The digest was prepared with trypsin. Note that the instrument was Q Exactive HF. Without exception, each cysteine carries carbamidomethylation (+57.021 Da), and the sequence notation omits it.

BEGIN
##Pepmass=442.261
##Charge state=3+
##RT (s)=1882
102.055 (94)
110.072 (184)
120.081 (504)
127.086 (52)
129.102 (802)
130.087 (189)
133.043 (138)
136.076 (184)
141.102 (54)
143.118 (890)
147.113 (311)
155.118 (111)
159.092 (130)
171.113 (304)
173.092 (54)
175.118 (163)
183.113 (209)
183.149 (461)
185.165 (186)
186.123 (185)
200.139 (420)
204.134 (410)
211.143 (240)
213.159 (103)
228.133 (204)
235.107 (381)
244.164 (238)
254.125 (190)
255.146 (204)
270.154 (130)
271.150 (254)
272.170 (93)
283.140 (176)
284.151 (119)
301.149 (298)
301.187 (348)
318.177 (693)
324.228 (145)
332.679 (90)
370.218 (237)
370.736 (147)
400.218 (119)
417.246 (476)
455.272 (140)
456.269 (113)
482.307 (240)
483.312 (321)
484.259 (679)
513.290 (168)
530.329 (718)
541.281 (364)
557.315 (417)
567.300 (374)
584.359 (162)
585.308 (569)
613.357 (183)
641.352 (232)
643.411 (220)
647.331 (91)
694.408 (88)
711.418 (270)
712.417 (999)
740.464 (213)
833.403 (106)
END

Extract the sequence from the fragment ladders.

The precursor, m/z 442.261 with charge state 3+, has neutral mass 1323.761 Da.

y series, read from the C-terminus, beginning at water plus a proton (19.018):
y1 147.113: +128.095 = K
y2 204.134: +57.021 = G
y3 318.177: +114.043 = N
y4 417.246: +99.069 = V
y5 530.329: +113.083 = L/I
y6 643.411: +113.082 = L/I
y7 740.464: +97.053 = P
MH+ minus the last y ion: 584.30 = a stretch that the mass alone does not identify

The b series is read from the N-terminus and starts from a proton (1.007):
b2 271.150: +270.143 = perhaps N + R (order unknown)
b3 370.218: +99.068 = V
b4 484.259: +114.041 = N
b5 585.308: +101.049 = T

These steps get as far as {270.143}VNTPLLVNGK, leaving the gaps open. Any L could be I.

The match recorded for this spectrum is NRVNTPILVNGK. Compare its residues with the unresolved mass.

270.143: NR, 270.144 by calculation
Its calculated mass is 1323.762 Da, and the precursor gives 1323.761.

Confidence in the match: 99%
Fragment annotation:
y(1)-H2O: 129.102
y(1)-NH3: 130.087
y(1): 147.113
y(2)-H2O: 186.123
y(2): 204.134
b(2)-NH3: 254.125
b(2): 271.150
b(5)-H2O++: 284.151
y(3)-NH3: 301.149
y(3): 318.177
int(PIL): 324.228
b(6)-H2O++: 332.679
b(3): 370.218
y(7)++: 370.736
y(4)-NH3: 400.218
y(4): 417.246
a(4): 456.269
b(4): 484.259
y(5): 530.329
a(5): 557.315
b(5)-H2O: 567.300
b(5): 585.308
y(6): 643.411
y(7): 740.464